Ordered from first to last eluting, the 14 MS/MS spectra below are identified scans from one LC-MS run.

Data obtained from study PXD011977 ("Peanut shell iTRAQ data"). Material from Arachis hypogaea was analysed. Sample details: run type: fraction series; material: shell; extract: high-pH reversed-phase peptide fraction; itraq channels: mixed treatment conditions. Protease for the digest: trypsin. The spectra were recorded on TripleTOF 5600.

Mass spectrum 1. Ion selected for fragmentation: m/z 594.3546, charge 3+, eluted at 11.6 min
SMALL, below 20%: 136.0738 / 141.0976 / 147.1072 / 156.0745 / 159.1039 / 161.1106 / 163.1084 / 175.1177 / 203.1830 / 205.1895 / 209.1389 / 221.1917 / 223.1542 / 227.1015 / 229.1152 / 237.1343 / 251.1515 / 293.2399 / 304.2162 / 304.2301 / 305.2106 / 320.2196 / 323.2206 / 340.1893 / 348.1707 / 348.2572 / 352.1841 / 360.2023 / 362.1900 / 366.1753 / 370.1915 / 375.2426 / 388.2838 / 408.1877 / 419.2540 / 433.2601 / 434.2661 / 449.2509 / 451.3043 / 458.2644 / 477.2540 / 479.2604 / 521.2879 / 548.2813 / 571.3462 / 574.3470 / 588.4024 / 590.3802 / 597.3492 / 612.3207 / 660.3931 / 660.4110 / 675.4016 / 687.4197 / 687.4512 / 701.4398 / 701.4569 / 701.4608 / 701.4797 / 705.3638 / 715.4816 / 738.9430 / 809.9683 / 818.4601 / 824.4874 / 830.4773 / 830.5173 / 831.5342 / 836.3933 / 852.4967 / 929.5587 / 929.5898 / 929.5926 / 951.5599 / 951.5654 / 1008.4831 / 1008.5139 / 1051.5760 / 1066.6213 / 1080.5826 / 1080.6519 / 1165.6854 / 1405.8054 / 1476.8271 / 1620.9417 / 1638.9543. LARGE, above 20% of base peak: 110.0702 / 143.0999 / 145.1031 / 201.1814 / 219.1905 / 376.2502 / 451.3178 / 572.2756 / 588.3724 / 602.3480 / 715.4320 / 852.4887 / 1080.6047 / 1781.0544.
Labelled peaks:
* 110.07 = Imm-H
* 209.14 = int HV-CO
* 223.15 = int LH-CO
* 227.10 = int PE
* 237.13 = int HV
* 251.15 = int LH
* 305.21 = tag ion
* 340.19 = int PEL
* 348.26 = a1+
* 366.18 = int HVE
* 376.25 = b1+
* 451.32 = y1+
* 479.26 = int ELHV
* 571.35 = y2-NH3+
* 574.35 = a3+
* 588.37 = y2+
* 597.35 = b8++
* 602.35 = b3+
* 701.46 = y3+
* 715.43 = b4+
* 830.52 = y4+
* 852.49 = b5+
* 929.56 = y5+
* 951.56 = b6+
* 1066.62 = y6+
* 1080.60 = b7+
* 1405.81 = y9+
* 1781.05 = precursor+
Sequence: (itraq8)-APELHVEIHK(itraq8)
Assignment confidence: confident, 99%

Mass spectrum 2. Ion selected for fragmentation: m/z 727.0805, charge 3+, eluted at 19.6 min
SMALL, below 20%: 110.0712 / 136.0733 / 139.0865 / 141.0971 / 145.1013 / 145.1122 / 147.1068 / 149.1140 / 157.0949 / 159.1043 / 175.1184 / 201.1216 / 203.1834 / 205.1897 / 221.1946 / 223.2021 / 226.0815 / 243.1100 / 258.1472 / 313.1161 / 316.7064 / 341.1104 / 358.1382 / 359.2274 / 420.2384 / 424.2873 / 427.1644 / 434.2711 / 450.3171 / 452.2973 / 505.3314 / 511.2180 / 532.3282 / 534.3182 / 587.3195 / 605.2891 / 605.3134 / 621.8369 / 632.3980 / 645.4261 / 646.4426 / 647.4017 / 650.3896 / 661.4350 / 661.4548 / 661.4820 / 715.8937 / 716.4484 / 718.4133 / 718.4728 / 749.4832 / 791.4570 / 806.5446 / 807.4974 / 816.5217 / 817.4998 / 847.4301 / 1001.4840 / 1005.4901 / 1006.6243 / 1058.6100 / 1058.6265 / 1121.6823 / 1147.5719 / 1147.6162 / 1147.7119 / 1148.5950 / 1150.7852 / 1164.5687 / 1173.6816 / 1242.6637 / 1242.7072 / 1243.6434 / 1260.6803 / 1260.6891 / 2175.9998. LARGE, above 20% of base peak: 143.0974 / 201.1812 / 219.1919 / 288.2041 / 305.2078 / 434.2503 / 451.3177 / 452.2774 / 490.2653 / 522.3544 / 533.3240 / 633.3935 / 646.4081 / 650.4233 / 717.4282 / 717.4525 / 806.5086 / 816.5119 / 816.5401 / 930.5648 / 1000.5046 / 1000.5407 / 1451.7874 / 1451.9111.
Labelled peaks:
* 258.15 = int SLG
* 358.14 = int NQD
* 434.25 = b1+
* 451.32 = y1+
* 505.33 = a2+
* 522.35 = y2+
* 533.32 = b2+
* 633.39 = y3-NH3+
* 646.41 = b3+
* 650.42 = y3+
* 717.45 = b4+
* 749.48 = y4+
* 806.51 = y5+
* 816.51 = b5+
* 930.56 = b6+
* 1006.62 = y7+
* 1058.61 = b7+
* 1242.66 = b9-H2O+
* 1243.64 = b9-NH3+
* 1260.68 = b9+
Sequence: (itraq8)-EVIAVNQDSLGVQAK(itraq8)
Assignment confidence: confident, 99%

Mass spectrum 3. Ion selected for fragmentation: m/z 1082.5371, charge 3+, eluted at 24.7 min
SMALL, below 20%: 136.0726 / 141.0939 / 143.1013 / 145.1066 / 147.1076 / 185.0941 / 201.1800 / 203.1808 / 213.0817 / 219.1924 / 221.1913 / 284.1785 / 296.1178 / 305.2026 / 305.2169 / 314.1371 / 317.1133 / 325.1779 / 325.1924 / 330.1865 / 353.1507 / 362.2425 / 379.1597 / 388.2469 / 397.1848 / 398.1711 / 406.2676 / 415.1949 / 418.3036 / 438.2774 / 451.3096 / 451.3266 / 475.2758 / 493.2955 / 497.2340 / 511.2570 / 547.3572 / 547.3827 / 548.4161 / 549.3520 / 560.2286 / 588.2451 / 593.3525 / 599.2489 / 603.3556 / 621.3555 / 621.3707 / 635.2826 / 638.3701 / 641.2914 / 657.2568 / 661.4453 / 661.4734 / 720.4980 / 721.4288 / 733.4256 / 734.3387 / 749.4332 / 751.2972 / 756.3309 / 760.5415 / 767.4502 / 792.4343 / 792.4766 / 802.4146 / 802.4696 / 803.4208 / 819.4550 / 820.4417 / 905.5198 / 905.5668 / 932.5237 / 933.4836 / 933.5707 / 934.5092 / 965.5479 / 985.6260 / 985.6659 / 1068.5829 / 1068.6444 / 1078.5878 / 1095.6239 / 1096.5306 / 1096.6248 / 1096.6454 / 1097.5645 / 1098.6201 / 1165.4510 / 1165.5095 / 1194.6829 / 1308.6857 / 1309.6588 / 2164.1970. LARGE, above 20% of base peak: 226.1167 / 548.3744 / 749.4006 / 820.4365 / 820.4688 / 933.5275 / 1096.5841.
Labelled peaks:
* 314.14 = int PDT
* 406.27 = b1+
* 415.19 = int SQQA
* 451.33 = y1+
* 475.28 = b2-H2O+
* 493.30 = b2+
* 548.37 = y2+
* 593.35 = a3+
* 621.36 = b3+
* 661.45 = y3+
* 749.40 = b4+
* 803.42 = b5-NH3+
* 820.44 = b5+
* 933.53 = b6+
* 985.63 = y6+
* 1078.59 = b7-H2O+
* 1096.58 = b7+
* 1308.69 = b9+
Sequence: (itraq8)-TSQQALYPDTTYGVDSGGDPQVIPK(itraq8)
Assignment confidence: confident, 99%

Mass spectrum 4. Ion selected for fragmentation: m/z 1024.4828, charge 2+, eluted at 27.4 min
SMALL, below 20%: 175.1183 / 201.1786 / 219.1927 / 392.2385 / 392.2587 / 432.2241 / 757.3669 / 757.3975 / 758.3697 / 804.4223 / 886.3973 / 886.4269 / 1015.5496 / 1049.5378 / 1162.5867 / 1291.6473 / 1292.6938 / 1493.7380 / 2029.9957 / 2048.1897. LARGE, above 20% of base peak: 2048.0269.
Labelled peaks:
* 175.12 = y1+
* 392.24 = b1+
* 432.22 = y4+
* 757.37 = b4+
* 804.42 = y8+
* 886.40 = b5+
* 1049.54 = y11+
* 1162.59 = y12+
* 1291.65 = y13+
Sequence: (itraq8)-SYSDEISSATSAIAADR
Assignment confidence: probable, 90%

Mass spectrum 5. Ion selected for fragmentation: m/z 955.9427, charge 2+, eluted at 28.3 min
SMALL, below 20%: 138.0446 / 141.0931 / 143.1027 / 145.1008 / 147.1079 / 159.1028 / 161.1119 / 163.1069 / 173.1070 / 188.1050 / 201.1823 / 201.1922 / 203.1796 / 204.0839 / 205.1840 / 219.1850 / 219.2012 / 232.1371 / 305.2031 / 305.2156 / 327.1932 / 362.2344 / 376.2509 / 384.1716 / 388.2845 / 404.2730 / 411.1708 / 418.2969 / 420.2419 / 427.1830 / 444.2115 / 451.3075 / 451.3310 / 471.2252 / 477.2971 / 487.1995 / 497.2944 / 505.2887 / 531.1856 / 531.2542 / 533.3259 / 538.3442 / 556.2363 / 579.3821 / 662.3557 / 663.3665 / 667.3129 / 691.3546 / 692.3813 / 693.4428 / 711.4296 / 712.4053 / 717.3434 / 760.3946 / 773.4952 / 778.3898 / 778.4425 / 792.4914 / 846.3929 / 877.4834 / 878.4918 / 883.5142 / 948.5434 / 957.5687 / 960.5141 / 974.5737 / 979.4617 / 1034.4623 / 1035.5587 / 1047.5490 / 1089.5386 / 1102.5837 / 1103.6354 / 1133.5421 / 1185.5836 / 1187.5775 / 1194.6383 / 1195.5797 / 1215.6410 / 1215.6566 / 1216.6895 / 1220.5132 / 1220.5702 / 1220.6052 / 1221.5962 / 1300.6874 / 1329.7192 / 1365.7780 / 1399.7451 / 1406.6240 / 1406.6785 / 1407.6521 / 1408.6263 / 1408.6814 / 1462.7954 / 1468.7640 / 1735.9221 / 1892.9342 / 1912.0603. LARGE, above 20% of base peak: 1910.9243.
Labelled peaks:
* 232.14 = y2+
* 305.22 = tag ion
* 376.25 = b1+
* 444.21 = y4+
* 477.30 = a2+
* 505.29 = b2+
* 531.25 = y5+
* 663.37 = a3+
* 717.34 = y6+
* 760.39 = b4-H2O+
* 778.39 = b4+
* 877.48 = b5+
* 960.51 = b6-H2O+
* 1034.46 = y9+
* 1047.55 = b7-H2O+
* 1133.54 = y10+
* 1220.57 = y11+
* 1406.62 = y12+
* 1910.92 = precursor+
Sequence: (itraq8)-AEWSVTSEWSPDGR
Assignment confidence: confident, 99%

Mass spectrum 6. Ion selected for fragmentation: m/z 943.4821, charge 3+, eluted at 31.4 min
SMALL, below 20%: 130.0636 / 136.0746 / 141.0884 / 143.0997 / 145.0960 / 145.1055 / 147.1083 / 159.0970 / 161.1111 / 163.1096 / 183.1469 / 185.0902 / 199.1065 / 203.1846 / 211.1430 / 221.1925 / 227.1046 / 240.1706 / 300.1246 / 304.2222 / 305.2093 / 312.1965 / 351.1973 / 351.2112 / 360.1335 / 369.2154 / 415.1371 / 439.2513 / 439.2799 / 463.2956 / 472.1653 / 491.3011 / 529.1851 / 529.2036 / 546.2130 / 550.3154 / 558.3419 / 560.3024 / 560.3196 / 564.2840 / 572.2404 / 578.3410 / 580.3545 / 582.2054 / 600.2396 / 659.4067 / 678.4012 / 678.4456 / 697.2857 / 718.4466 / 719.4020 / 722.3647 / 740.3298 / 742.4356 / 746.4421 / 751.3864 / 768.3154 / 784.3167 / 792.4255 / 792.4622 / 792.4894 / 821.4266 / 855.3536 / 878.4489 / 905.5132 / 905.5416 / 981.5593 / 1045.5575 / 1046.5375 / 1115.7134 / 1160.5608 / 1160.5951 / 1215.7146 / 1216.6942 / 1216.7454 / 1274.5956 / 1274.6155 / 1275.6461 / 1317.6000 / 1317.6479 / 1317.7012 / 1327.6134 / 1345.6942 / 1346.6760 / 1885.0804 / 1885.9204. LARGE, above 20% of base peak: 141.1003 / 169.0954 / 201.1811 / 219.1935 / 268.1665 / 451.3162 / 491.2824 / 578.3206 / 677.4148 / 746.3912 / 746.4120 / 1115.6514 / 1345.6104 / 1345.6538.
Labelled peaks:
* 268.17 = int PAV
* 305.21 = tag ion
* 369.22 = int PAVT
* 439.25 = int PILD
* 451.32 = y1+
* 463.30 = a1+
* 472.17 = int PSDDG
* 491.30 = b1+
* 529.19 = int PSDDGG
* 558.34 = y7++
* 560.32 = b2-H2O+
* 578.32 = b2+
* 580.35 = y2+
* 659.41 = y3-H2O+
* 677.41 = y3+
* 742.44 = y11++
* 746.41 = b4+
* 792.43 = y4+
* 905.51 = y5+
* 1115.65 = y7+
* 1160.56 = b8+
* 1160.60 = y21-H2O++
* 1216.69 = y8+
* 1274.60 = b10+
* 1327.61 = b11-H2O+
* 1345.65 = b11+
Sequence: (itraq8)-WSPAPSDDGGAPAVTPILDPEK(itraq8)
Assignment confidence: confident, 99%

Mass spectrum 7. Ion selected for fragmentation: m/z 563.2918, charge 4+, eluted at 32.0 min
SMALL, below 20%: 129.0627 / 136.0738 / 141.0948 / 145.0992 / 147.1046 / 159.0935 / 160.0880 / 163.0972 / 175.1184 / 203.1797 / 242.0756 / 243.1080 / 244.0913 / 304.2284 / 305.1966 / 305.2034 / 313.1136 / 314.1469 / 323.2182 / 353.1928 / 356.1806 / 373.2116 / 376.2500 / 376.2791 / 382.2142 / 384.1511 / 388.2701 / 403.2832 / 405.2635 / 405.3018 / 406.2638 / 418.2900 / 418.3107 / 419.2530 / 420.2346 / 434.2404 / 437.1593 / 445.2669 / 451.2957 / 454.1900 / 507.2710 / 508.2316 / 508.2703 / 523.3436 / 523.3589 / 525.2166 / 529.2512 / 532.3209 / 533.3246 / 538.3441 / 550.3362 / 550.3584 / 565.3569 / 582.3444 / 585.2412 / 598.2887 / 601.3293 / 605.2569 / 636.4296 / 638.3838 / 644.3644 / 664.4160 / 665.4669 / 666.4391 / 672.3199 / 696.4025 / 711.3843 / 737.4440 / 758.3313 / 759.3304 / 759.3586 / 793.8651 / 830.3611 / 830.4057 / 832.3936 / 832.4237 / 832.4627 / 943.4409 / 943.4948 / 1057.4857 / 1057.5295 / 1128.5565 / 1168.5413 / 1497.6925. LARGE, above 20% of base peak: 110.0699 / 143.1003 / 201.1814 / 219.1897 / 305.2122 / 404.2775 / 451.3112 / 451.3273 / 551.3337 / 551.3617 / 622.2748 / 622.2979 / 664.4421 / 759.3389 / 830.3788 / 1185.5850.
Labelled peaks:
* 110.07 = Imm-H
* 175.12 = y1+
* 243.11 = int GAN
* 244.09 = int AGD
* 305.21 = tag ion
* 314.15 = int AGAN
* 376.28 = a1+
* 404.28 = b1+
* 508.23 = y4+
* 523.36 = a2+
* 529.25 = y9++
* 605.26 = y5-NH3+
* 622.27 = y5+
* 636.43 = a3+
* 664.44 = b3+
* 672.32 = y13++
* 758.33 = y15++
* 759.34 = y6+
* 793.87 = y16++
* 830.38 = y7+
* 1057.49 = y9+
* 1128.56 = y10+
* 1168.54 = y11-NH3+
* 1185.59 = y11+
* 1497.69 = y15-H2O+
Sequence: (itraq8)-VFLAGDSAGANLAHNMAMR
Assignment confidence: confident, 99%

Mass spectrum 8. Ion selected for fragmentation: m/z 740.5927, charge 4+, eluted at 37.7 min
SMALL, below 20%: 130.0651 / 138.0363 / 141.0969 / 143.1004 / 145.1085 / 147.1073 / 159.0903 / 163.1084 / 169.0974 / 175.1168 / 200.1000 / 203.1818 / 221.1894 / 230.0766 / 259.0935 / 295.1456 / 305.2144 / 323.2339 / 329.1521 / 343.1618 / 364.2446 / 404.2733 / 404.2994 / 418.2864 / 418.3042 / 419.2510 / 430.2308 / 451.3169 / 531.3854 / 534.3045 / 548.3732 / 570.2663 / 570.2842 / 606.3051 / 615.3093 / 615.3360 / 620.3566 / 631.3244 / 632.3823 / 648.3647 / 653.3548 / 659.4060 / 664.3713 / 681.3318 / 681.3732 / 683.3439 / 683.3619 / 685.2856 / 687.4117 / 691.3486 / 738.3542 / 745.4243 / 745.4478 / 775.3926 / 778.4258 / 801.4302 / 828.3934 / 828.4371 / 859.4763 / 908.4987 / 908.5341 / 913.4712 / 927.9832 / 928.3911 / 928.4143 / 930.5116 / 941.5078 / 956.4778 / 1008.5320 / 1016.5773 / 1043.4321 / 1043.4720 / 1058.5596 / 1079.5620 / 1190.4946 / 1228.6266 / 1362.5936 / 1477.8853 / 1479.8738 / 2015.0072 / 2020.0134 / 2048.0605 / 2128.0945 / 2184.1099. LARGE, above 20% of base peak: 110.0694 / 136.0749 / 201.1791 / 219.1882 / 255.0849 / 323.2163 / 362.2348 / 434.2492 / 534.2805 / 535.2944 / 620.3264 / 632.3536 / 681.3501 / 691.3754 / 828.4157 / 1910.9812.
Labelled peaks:
* 110.07 = Imm-H
* 159.09 = Imm-W
* 175.12 = y1+
* 295.15 = y2-NH3+
* 434.25 = b1+
* 570.27 = y5+
* 620.33 = b2+
* 685.29 = y6+
* 928.39 = y8+
* 1058.56 = b7+
Sequence: (itraq8)-EWAPAAQEAQVIGDFNGWDGSNHR
Assignment confidence: probable, 90%

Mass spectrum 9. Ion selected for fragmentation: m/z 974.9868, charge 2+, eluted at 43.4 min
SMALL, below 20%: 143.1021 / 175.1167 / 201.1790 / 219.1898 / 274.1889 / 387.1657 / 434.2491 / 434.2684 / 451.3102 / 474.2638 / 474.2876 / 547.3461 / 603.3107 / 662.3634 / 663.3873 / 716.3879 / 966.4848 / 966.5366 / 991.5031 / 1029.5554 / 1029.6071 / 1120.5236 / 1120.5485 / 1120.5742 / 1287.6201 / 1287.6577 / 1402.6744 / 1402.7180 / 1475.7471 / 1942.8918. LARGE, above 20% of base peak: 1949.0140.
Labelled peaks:
* 175.12 = y1+
* 274.19 = y2+
* 434.25 = b1+
* 474.26 = y4+
* 547.35 = b2+
* 603.31 = y5+
* 662.36 = b3+
* 716.39 = y6+
* 966.48 = precursor-NH3++
* 991.50 = b6+
* 1029.56 = y9+
* 1120.52 = b7+
* 1287.66 = y11+
* 1402.67 = y12+
* 1475.75 = b10+
* 1949.01 = precursor+
Sequence: (itraq8)-ELDEEAELIEAEVR
Assignment confidence: confident, 99%

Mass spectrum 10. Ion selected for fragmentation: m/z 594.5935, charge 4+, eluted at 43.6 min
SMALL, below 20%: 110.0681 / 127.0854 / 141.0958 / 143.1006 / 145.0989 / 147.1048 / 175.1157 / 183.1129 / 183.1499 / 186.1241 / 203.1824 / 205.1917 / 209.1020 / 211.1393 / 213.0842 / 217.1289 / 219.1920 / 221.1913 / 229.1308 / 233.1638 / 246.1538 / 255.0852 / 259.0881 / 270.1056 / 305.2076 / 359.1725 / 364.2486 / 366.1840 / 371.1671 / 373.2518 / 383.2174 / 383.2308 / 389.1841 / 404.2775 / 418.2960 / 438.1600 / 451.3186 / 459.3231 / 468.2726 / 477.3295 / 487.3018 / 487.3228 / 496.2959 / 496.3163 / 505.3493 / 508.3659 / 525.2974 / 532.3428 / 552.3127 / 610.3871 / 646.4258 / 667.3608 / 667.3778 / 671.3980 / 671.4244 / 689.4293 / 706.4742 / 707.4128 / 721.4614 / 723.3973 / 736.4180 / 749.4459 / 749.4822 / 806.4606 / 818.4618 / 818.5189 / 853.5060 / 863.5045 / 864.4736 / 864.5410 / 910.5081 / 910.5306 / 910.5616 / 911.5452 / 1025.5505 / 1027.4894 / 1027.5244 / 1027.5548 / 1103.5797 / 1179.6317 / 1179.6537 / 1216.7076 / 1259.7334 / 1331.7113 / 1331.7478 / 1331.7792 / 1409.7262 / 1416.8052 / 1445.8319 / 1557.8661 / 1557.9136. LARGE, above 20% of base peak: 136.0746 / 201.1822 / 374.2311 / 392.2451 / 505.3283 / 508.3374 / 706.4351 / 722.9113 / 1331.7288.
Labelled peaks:
* 136.07 = Imm-Y
* 451.32 = y1+
* 468.27 = b1+
* 508.34 = y2+
* 525.30 = b2+
* 552.31 = b7++
* 671.40 = y3+
* 722.91 = b10++
* 818.46 = y4+
* 1216.71 = b8+
* 1331.73 = b9+
* 1557.91 = b11+
Sequence: (itraq8)-YGPRPIDLDILFYGK(itraq8)
Assignment confidence: confident, 99%
Probably mixed in: (itraq8)-SLPFNVTEGPDGFPLIHAR (4+), giving y3+ 383.22, y4+ 496.30, b2+ 505.33, y6+ 706.44, b4+ 749.45, y7+ 853.51, y8+ 910.53, y9+ 1025.55, y11+ 1179.63, y13+ 1409.73

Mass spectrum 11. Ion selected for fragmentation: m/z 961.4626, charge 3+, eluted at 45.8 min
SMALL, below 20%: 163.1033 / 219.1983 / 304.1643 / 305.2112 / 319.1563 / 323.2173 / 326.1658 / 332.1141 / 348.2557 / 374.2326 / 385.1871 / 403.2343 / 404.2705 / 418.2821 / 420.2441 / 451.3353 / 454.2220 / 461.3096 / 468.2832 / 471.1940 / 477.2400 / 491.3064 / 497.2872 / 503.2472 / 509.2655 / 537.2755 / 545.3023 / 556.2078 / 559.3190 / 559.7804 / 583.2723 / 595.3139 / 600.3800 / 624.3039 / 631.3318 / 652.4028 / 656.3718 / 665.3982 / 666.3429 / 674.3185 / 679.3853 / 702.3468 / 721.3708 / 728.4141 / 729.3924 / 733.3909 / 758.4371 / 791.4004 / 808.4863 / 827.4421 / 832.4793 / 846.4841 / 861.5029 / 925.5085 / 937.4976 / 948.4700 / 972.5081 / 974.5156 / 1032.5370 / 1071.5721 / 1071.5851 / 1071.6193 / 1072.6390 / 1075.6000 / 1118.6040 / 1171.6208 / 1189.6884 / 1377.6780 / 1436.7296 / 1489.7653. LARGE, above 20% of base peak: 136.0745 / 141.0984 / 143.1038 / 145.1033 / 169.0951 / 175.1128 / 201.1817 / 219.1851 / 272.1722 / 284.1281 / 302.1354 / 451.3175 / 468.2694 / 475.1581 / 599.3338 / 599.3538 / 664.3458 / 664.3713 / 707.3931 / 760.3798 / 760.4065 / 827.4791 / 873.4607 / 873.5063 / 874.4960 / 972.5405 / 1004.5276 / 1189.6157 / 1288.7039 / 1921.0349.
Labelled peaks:
* 136.07 = Imm-Y
* 304.16 = y2+
* 305.21 = tag ion
* 403.23 = y3+
* 468.27 = b1+
* 595.31 = y10++
* 599.35 = y5+
* 631.33 = b2+
* 760.38 = b3+
* 873.46 = b4+
* 972.54 = b5+
* 974.52 = y8+
* 1071.62 = b6+
* 1171.62 = y10-H2O+
* 1189.62 = y10+
* 1436.73 = b9+
Sequence: (itraq8)-YYEIVVYSDEQNTFVEPVVER
Assignment confidence: confident, 99%

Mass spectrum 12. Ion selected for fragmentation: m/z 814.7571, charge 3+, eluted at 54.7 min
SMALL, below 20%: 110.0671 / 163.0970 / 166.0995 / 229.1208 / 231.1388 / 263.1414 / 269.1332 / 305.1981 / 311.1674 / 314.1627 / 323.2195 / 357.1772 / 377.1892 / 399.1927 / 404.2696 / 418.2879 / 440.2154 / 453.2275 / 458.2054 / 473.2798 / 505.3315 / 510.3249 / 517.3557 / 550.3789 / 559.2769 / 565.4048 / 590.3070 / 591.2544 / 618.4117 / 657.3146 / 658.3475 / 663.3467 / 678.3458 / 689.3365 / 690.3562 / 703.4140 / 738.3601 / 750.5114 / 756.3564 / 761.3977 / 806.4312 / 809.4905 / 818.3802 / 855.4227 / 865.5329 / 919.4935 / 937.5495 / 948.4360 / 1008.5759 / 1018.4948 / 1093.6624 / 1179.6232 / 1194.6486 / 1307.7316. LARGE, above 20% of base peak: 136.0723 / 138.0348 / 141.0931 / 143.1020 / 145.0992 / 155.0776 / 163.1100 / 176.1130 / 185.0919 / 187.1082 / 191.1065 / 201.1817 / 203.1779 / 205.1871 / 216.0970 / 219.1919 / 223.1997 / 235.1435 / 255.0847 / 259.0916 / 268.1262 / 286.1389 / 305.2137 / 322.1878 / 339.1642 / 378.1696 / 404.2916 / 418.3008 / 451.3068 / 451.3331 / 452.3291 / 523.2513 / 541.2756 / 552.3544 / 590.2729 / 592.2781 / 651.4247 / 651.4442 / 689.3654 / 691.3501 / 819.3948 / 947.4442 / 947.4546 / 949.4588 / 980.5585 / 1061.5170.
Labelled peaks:
* 185.09 = b2+
* 268.13 = b3-H2O+
* 286.14 = b3+
* 305.21 = tag ion
* 339.16 = b4-H2O+
* 357.18 = b4+
* 440.22 = b5-H2O+
* 559.28 = b6+
* 651.42 = y3+
* 750.51 = y4+
* 756.36 = b8-H2O+
* 855.42 = b9-H2O+
* 865.53 = y5+
* 980.56 = y6+
* 1018.49 = b10-H2O+
* 1093.66 = y7+
* 1307.73 = y9+
Sequence: (ac)-AATATTSQVYVDVIDDVVTK(itraq8)
Assignment confidence: confident, 99%

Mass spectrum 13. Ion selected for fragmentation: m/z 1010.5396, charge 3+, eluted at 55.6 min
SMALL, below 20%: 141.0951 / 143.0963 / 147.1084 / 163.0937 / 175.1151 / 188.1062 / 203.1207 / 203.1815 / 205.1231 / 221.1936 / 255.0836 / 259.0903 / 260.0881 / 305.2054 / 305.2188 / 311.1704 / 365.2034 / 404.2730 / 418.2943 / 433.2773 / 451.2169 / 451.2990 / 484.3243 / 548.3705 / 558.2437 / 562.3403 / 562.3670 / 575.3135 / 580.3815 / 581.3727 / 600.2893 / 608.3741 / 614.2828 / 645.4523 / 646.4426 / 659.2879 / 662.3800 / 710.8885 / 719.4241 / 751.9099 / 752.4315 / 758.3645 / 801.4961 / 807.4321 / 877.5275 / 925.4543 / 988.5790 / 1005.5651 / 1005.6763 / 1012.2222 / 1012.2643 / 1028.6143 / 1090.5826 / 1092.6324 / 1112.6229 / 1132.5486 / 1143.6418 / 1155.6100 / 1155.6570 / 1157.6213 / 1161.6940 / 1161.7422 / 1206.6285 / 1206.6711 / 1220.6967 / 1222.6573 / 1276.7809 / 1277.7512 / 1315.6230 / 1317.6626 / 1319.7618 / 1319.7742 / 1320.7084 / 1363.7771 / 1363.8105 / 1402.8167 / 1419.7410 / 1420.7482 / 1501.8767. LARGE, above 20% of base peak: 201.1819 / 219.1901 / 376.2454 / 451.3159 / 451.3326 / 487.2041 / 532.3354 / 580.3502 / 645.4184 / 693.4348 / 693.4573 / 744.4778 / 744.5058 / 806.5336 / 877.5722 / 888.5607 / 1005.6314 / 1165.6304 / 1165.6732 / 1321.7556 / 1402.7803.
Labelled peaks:
* 260.09 = int SDG
* 376.25 = b1+
* 433.28 = b2+
* 451.32 = y1+
* 532.34 = b3+
* 562.34 = y2-H2O+
* 580.35 = y2+
* 645.42 = b4+
* 693.43 = y3+
* 744.51 = b5+
* 801.50 = b6+
* 806.53 = y4+
* 877.57 = y5+
* 888.56 = b7+
* 988.58 = y6-NH3+
* 1005.63 = y6+
* 1161.69 = y8+
* 1206.63 = b11+
* 1363.78 = y10+
* 1402.78 = b13-H2O+
* 1420.75 = b13+
Sequence: (itraq8)-AGVLVGSGM(ox)GGLTVFSDGVQALIEK(itraq8)
Assignment confidence: confident, 99%

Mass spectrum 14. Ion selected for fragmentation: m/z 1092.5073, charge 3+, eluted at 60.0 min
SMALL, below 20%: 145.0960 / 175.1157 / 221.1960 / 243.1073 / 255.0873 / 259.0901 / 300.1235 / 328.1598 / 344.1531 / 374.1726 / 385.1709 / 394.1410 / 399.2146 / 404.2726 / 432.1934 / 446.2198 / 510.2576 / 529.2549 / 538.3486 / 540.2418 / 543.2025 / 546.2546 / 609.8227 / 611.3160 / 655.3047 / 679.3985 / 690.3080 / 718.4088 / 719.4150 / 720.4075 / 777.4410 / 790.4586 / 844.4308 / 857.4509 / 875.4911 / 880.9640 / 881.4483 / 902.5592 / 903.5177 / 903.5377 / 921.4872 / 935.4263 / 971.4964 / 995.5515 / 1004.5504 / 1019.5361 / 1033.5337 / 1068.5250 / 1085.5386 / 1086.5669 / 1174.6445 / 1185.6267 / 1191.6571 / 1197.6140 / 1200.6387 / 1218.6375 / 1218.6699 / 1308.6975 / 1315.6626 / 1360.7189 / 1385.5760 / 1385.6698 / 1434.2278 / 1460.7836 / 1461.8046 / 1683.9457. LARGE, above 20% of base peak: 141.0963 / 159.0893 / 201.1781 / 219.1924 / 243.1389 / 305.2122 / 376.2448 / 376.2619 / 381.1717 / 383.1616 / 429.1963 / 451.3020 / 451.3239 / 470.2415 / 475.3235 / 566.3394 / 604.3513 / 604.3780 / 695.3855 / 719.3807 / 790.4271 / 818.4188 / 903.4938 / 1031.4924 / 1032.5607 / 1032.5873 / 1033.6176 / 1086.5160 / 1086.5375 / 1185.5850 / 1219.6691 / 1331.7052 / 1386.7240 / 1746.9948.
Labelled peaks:
* 159.09 = Imm-W
* 305.21 = tag ion
* 376.24 = b1+
* 429.20 = int EDAI
* 451.32 = y1+
* 475.32 = b2+
* 566.34 = y2+
* 604.35 = b3+
* 695.39 = y3+
* 719.38 = b4+
* 790.43 = b5+
* 903.52 = b6+
* 971.50 = y5+
* 1004.55 = a7+
* 1032.56 = b7+
* 1068.53 = y6-H2O+
* 1086.52 = y6+
* 1086.54 = precursor-H2O+++
* 1185.59 = y7+
* 1200.64 = b8-H2O+
* 1218.64 = b8+
* 1331.71 = b9+
* 1385.67 = y9+
* 1460.78 = b10+
Sequence: (itraq8)-AVEDAIEWLEGNQMAEVDEFEDK(itraq8)
Assignment confidence: confident, 99%